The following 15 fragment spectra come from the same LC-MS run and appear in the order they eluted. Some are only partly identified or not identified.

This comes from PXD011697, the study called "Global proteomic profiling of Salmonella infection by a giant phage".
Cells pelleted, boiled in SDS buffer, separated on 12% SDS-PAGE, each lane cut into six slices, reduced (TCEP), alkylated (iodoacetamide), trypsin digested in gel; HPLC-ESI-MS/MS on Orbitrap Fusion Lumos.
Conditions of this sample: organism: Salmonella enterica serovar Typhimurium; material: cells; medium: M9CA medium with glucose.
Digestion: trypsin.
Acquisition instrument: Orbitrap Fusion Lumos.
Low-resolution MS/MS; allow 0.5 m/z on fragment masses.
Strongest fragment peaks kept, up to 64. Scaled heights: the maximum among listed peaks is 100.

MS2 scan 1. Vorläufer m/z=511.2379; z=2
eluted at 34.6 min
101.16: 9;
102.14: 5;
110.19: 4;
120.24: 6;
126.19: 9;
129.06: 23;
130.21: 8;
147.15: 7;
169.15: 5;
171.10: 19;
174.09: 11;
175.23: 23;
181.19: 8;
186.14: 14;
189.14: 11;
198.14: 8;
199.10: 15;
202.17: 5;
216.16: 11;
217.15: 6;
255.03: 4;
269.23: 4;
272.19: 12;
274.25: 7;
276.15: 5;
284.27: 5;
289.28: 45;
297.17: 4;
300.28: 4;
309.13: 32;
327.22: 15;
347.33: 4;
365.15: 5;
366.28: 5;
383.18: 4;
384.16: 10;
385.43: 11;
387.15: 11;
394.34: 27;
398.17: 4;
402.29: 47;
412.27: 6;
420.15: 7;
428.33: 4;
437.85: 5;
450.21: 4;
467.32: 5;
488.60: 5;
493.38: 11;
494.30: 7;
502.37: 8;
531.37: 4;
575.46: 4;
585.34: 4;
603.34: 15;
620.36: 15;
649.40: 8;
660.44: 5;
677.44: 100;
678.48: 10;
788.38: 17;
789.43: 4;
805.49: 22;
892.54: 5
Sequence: ESQGW[+31.9898]LNR, probability 90%
Annotated peaks:
677.44	y(5)
402.29	y(3) or b(4)
289.28	y(2)
175.23	y(1)
805.49	y(6)
788.38	y(6)-NH3
603.34	b(5)-NH3 or y(4)-NH3
620.36	y(4) or b(5)
327.22	b(3)-H2O
199.10	b(2)-H2O
272.19	y(2)-NH3
189.14	a(2)
384.16	b(4)-H2O
678.48	y(5) iso1
502.37	parent-H2O++
217.15	b(2)
892.54	y(7)
660.44	y(5)-NH3
789.43	y(6)-NH3 iso1

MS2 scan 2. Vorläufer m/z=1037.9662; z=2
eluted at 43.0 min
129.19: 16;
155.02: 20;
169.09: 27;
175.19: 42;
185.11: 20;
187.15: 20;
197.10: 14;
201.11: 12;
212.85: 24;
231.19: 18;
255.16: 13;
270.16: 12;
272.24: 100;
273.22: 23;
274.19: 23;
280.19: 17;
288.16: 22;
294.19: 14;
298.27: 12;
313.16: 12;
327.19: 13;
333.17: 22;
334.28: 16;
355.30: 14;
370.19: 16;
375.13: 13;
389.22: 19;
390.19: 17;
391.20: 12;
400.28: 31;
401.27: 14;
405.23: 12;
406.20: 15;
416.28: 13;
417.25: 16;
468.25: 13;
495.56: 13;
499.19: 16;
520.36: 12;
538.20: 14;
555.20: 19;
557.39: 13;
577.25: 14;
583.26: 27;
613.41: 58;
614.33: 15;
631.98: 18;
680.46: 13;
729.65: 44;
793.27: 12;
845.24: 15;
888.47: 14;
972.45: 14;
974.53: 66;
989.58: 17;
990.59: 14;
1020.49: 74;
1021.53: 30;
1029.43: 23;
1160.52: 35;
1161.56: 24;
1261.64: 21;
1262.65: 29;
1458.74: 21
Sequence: [+26.0157]-GM[+15.9949]GESNPVTGNTC[+57.0215]DNVKPR, probability 90%
Annotated peaks:
272.24	y(2)
613.41	y(5)
729.65	y(13)++
175.19	y(1)
1160.52	y(10)
400.28	y(3)
1161.56	y(10) iso1
288.16	b(3)
1261.64	y(11)
389.22	a(4)
231.19	b(2)
989.58	y(8)
417.25	b(4)
614.33	y(5) iso1
888.47	y(7)
972.45	b(10)
255.16	y(2)-NH3
270.16	b(3)-H2O

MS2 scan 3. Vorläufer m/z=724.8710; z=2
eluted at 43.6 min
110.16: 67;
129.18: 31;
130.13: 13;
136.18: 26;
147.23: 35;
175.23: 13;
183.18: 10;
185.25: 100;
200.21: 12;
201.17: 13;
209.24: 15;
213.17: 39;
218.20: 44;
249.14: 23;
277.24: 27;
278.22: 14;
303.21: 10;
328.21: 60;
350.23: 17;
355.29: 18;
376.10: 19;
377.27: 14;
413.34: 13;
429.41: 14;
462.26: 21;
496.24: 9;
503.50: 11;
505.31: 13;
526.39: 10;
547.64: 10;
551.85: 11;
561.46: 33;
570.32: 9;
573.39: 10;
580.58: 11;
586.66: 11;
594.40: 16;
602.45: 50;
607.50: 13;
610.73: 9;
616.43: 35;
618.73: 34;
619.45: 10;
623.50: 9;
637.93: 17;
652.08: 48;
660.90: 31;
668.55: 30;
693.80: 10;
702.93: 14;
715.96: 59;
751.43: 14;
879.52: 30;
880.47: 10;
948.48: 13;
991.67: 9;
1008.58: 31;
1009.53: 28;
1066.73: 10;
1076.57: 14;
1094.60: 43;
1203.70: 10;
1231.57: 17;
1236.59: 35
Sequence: none found

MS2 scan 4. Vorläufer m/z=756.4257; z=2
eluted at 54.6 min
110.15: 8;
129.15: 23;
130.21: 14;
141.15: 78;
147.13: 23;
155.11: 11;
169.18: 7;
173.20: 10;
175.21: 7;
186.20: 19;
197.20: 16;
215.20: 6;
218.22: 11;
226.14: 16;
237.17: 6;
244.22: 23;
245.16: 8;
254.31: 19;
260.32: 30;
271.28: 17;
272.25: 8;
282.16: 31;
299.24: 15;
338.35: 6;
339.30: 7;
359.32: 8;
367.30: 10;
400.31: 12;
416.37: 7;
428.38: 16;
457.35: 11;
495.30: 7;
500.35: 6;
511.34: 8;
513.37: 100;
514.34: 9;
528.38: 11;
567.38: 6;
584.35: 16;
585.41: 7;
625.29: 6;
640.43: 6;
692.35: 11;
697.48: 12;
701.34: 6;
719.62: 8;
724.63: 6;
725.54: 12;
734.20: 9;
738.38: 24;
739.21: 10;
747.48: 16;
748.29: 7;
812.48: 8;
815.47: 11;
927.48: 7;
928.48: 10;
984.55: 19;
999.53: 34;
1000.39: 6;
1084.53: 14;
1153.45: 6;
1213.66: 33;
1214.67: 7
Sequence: K[+57.0215]ITQGDDLAPGVLK, probability 55%; [+57.0215]-KITQGDDLAPGVLK, probability 15%
The fragments leave the site open.
Annotated peaks for the leading candidate:
513.37	y(5)
999.53	b(9)
1213.66	y(12)
282.16	b(2)-NH3
260.32	y(2)
147.13	y(1)
129.15	y(1)-H2O
984.55	y(10)
271.28	a(2)
584.35	y(6)
747.48	parent-H2O++
299.24	b(2)
697.48	y(7)
400.31	b(3)
815.47	b(7)
528.38	b(4)
928.48	b(8)
514.34	y(5) iso1
511.34	b(4)-NH3
812.48	y(8)
359.32	y(3)
416.37	y(4)
927.48	y(9)
1214.67	y(12) iso1
495.30	y(5)-H2O
500.35	a(4)
1000.39	b(9) iso1

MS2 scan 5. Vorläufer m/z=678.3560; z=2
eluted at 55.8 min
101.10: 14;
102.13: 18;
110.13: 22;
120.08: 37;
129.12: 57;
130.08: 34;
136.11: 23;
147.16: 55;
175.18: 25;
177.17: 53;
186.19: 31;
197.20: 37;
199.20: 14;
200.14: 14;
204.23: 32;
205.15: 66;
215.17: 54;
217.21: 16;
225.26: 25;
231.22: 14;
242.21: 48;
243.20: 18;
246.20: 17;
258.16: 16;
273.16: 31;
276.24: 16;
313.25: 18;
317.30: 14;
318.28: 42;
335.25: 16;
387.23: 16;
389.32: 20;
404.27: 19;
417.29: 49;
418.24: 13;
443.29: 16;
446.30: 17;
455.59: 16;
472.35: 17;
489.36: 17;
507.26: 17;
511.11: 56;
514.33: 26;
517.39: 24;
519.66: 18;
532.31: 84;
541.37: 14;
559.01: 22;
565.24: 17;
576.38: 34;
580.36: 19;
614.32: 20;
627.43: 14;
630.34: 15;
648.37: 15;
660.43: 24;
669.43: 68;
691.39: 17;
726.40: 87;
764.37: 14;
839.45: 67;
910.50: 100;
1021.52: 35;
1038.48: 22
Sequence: GFLQALGHN[+0.9840]GNVK, probability 95%
Annotated peaks:
910.50	y(9)
726.40	y(7)
532.31	y(5)
839.45	y(8)
205.15	b(2)
129.12	y(1)-H2O
147.16	y(1)
177.17	a(2)
417.29	y(4)
318.28	b(3)
120.08	imm(F)
576.38	y(11)++
514.33	y(5)-H2O
517.39	b(5)
1038.48	y(10)
110.13	imm(H)
446.30	b(4)
489.36	a(5)
246.20	y(2)
335.25	y(6)++
630.34	b(6)

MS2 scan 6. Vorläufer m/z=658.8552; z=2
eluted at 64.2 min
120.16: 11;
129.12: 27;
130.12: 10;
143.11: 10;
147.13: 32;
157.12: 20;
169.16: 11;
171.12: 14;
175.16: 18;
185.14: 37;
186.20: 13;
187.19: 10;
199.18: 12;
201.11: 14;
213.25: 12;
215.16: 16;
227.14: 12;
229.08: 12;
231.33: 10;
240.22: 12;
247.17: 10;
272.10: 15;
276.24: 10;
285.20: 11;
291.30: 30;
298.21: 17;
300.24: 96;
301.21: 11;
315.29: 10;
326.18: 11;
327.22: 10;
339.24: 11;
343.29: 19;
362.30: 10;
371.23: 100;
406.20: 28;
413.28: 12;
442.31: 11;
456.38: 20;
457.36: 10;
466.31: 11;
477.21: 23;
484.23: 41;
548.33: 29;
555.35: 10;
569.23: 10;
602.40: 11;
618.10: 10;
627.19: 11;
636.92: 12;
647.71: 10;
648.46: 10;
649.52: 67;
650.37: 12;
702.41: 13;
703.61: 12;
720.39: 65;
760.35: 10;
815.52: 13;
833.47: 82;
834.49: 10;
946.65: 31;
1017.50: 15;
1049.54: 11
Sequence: ADIAIIATAAN[+0.9840]GSK, probability 98%
Annotated peaks:
371.23	b(4)
300.24	b(3)
833.47	y(9)
720.39	y(8)
484.23	b(5)
147.13	y(1)
946.65	y(10)
291.30	y(3)
548.33	y(6)
406.20	y(4)
129.12	y(1)-H2O
477.21	y(5)
456.38	a(5)
343.29	a(4)
272.10	a(3)
1017.50	y(11)
702.41	y(8)-H2O
169.16	b(2)-H2O
466.31	b(5)-H2O
834.49	y(9) iso1

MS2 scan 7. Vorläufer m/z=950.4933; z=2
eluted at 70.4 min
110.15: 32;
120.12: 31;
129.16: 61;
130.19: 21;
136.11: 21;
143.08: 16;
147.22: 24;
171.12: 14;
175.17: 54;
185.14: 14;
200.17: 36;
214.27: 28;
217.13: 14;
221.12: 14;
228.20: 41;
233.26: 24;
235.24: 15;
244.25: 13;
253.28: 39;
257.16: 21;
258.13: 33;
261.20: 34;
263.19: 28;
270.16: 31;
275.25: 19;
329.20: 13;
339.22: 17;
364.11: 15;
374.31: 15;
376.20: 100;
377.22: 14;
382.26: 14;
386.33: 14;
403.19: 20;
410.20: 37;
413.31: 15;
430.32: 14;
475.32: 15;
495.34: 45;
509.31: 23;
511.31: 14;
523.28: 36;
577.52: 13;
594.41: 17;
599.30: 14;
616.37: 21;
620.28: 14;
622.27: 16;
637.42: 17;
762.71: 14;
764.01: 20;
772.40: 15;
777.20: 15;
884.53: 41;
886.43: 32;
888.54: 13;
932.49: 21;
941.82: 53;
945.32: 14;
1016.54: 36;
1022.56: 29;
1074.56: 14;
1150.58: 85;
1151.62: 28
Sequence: IFDFVKPGVITGDDVQK with a sodium ion in place of a proton (+21.982 Da); the site is not settled, probability 90%
Annotated peaks:
376.20	b(3)
1150.58	y(11)
129.16	y(1)-H2O
941.82	parent-H2O++
523.28	b(4)
261.20	b(2)
258.13	y(2)-NH3
120.12	imm(F)
1151.62	y(11) iso1
147.22	y(1)
233.26	a(2)
257.16	y(2)-H2O
764.01	b(14)++
275.25	y(2)
594.41	a(5)
622.27	b(5)
374.31	y(3)
377.22	b(3) iso1
511.31	y(4)

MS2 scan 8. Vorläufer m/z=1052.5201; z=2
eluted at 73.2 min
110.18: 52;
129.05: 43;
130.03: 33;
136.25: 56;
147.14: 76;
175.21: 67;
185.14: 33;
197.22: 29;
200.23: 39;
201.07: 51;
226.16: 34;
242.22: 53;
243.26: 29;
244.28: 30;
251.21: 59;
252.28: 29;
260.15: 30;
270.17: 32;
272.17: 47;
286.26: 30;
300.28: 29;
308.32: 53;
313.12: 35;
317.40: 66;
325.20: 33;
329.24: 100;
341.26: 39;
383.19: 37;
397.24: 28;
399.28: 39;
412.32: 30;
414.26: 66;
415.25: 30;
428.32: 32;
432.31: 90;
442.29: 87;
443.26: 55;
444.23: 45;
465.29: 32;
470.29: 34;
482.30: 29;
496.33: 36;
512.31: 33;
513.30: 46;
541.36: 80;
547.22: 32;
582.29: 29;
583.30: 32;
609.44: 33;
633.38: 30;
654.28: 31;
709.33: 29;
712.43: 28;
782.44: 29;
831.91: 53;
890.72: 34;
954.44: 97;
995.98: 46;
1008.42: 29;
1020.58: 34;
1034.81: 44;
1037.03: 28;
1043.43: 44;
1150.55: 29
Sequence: AEAGIVISASHNPFYDN[+0.9840]GIK, probability 98%
Annotated peaks:
329.24	b(4)
954.44	y(8)
432.31	y(4)
442.29	b(5)
541.36	b(6)
147.14	y(1)
414.26	y(4)-H2O or a(5)
317.40	y(3)
136.25	imm(Y)
242.22	y(2)-H2O
110.18	imm(H)
201.07	b(2)
272.17	b(3)
1043.43	parent-H2O++
547.22	y(5)
244.28	a(3)
260.15	y(2)
300.28	y(3)-NH3
782.44	y(14)++
1150.55	b(12)

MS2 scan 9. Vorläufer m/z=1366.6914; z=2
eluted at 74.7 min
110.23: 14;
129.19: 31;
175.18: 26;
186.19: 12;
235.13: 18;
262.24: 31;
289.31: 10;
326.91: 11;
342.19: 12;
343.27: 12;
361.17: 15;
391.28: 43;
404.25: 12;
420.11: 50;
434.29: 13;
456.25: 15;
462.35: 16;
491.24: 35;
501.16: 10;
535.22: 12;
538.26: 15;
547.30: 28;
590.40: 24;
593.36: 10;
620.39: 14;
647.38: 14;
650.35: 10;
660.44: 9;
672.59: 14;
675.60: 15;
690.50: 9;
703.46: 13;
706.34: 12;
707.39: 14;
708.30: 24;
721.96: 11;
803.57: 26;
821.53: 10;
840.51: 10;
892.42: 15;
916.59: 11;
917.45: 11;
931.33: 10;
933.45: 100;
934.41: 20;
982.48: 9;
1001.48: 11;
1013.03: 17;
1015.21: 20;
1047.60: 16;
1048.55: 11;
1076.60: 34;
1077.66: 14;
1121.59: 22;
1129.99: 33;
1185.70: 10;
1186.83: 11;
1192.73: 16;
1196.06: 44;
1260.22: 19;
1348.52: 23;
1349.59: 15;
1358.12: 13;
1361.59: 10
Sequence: NVKPVHQMLHSVGLDALATANDMNR via the M+1 peak, probability 98%
Annotated peaks:
420.11	y(3)
1196.06	y(22)++
1076.60	y(10)
803.57	b(7)
175.18	y(1)
1047.60	b(9)
892.42	y(8)
675.60	b(6)
538.26	b(5)
110.23	imm(H)
647.38	a(6)
1077.66	y(10) iso1
342.19	b(3)
535.22	y(4)
186.19	a(2)
916.59	b(8)-H2O
1048.55	b(9) iso1
289.31	y(2)
821.53	y(7)
1361.59	y(13)

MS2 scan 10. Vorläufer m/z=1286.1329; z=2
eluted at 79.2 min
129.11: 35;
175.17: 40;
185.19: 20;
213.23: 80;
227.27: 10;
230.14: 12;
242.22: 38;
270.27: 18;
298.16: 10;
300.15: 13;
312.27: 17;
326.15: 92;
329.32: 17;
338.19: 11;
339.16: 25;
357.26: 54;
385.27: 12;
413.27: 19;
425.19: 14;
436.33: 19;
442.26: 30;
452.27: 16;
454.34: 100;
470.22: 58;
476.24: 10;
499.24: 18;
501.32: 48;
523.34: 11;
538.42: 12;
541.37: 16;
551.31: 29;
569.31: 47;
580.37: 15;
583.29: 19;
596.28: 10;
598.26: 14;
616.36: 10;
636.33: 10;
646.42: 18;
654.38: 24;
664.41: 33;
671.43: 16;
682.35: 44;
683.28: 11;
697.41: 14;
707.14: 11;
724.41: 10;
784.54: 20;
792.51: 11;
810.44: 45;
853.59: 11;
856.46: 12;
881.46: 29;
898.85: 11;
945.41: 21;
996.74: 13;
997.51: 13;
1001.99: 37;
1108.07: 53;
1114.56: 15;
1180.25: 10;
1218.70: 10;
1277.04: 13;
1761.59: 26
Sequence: IVGSPDLKPETSESW[+31.9898]ELGLYYR, probability 85%
Annotated peaks:
454.34	b(5)
213.23	b(2)
357.26	b(4)
1108.07	y(18)++
501.32	y(3)
569.31	b(6)
810.44	b(8)
682.35	b(7)
175.17	y(1)
242.22	a(3)
1001.99	y(16)++
664.41	b(7)-H2O
881.46	y(14)++
551.31	b(6)-H2O
339.16	b(4)-H2O
654.38	a(7) or y(5)-NH3
945.41	y(15)++
784.54	y(6)
185.19	a(2)
436.33	b(5)-H2O
270.27	b(3)
329.32	a(4)
671.43	y(5)
541.37	a(6)
1114.56	y(8)-NH3
1277.04	parent-H2O++
338.19	y(2)
683.28	b(7) iso1
792.51	b(8)-H2O
1218.70	y(9)
1180.25	y(20)++
596.28	y(4)-H2O

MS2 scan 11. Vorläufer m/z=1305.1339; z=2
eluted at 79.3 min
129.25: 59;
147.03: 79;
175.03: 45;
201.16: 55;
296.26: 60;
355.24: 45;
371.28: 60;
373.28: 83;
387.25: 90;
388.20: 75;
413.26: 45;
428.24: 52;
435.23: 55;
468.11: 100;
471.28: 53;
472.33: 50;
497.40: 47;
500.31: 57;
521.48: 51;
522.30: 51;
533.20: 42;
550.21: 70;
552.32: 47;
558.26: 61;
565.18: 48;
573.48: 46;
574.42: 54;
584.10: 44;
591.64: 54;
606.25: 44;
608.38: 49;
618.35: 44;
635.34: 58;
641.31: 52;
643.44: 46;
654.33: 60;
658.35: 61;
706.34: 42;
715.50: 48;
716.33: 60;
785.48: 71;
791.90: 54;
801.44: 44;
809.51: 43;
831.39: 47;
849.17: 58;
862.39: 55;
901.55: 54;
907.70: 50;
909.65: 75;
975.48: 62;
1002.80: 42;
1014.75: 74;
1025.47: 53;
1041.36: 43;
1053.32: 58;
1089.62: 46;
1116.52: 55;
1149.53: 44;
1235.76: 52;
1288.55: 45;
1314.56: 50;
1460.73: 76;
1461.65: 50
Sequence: AEEGIWM[+15.9949]TDVPEPEVGHNDLLIK via the M+1 peak, probability 55%
Annotated peaks:
387.25	b(4)
373.28	y(3)
147.03	y(1)
1460.73	y(13)
909.65	y(8)
129.25	y(1)-H2O
500.31	b(5)
201.16	b(2)
1461.65	y(13) iso1
715.50	y(6)
355.24	y(3)-H2O

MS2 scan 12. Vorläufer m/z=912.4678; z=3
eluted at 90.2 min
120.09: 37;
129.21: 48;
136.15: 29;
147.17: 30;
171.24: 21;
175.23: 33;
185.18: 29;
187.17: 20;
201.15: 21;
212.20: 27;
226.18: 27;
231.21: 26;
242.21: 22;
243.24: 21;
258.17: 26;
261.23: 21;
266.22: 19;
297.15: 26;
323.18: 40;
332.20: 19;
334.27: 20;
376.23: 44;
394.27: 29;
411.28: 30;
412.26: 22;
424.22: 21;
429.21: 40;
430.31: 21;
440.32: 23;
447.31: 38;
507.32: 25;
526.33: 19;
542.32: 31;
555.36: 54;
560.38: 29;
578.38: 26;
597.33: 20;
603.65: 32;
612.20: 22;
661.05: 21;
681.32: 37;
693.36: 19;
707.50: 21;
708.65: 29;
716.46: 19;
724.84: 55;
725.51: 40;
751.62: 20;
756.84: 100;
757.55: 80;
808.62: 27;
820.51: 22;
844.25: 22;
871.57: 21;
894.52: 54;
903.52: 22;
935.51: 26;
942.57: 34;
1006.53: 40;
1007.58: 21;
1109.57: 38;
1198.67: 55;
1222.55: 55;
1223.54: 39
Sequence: KHYPSYAFDLPPQALADLM[+15.9949]LATQK via the M+1 peak, probability 99%
Annotated peaks:
756.84	y(14)++
1222.55	b(10)
555.36	b(9)++
376.23	y(3)
429.21	b(3)
1006.53	y(9)
1223.54	b(10) iso1
1109.57	b(9)
447.31	y(4)
120.09	imm(F)
147.17	y(1)
708.65	y(13)++ or b(12)++
136.15	imm(Y)
560.38	y(5)
808.62	b(14)++
258.17	y(2)-NH3
935.51	y(8)
820.51	y(7)
707.50	y(6)
1007.58	y(9) iso1
424.22	b(7)++
266.22	b(2)
526.33	b(4)

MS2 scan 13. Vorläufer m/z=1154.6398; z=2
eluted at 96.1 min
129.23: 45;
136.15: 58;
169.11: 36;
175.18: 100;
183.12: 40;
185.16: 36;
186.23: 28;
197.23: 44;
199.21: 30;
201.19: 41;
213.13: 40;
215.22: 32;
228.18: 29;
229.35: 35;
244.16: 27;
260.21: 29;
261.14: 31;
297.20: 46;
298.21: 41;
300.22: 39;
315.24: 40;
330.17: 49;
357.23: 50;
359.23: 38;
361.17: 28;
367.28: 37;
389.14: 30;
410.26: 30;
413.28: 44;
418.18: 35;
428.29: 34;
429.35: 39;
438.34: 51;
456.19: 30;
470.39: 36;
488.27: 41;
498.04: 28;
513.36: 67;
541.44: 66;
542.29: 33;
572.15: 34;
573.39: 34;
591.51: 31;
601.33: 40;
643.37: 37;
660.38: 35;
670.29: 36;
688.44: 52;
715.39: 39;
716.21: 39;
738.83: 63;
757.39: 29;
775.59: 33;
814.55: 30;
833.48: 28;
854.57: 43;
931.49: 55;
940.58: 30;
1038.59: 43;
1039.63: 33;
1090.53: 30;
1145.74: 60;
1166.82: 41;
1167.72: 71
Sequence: KGELLFSGPPDQPLLNIEAIR via the M+1 peak, probability 99%
Annotated peaks:
175.18	y(1)
541.44	b(5)
688.44	b(6)
297.20	b(3)-H2O
1038.59	y(9)
488.27	y(4)
1166.82	y(10)
601.33	y(5)
315.24	b(3)
715.39	y(6)
359.23	y(3)
169.11	b(2)-NH3
428.29	b(4)
1039.63	y(9) iso1
775.59	b(7)
940.58	y(17)++
410.26	b(4)-H2O
814.55	b(8)-H2O
1090.53	y(20)++
757.39	b(7)-H2O

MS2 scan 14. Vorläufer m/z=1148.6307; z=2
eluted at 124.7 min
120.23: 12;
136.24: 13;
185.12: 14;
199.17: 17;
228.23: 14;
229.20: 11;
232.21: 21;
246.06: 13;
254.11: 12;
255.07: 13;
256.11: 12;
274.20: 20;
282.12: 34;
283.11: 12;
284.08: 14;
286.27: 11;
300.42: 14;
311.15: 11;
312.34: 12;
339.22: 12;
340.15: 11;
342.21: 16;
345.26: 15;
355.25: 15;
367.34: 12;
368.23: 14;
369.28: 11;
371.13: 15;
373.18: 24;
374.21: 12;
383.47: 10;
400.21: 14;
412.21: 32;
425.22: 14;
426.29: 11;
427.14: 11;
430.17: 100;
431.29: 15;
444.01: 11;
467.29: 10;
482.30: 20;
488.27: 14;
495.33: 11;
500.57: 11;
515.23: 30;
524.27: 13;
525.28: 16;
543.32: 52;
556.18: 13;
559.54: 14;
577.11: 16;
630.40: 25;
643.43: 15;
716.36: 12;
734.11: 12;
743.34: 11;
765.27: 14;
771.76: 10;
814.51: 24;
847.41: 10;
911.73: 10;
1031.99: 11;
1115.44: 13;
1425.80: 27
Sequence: [+42.0106]-AC[+57.0215]VGIITNPVNTTVAIAAEVLK, probability 90%
Annotated peaks:
430.17	b(4)
543.32	b(5)
412.21	b(4)-H2O
515.23	a(5)
1425.80	y(14)
630.40	y(6)
373.18	b(3)
814.51	y(8)
274.20	b(2)
525.28	b(5)-H2O
431.29	b(4) iso1
355.25	b(3)-H2O
345.26	a(3)
488.27	y(4)
246.06	a(2)
743.34	y(7)

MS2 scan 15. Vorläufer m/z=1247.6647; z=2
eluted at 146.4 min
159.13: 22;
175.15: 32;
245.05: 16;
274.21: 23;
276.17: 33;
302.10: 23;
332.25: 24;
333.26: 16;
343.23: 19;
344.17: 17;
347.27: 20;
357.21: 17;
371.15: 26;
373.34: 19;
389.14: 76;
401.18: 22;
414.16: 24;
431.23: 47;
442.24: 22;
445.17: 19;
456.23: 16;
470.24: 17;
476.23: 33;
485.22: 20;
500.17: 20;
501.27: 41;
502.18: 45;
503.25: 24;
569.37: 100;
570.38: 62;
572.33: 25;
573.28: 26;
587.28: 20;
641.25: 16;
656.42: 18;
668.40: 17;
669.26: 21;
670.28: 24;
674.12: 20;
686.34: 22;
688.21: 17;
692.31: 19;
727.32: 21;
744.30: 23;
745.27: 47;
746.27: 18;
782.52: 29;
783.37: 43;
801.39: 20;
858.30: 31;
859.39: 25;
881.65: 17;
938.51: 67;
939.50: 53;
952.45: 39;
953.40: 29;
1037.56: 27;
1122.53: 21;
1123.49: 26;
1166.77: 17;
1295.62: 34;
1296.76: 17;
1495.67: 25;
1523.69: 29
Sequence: no peptide assigned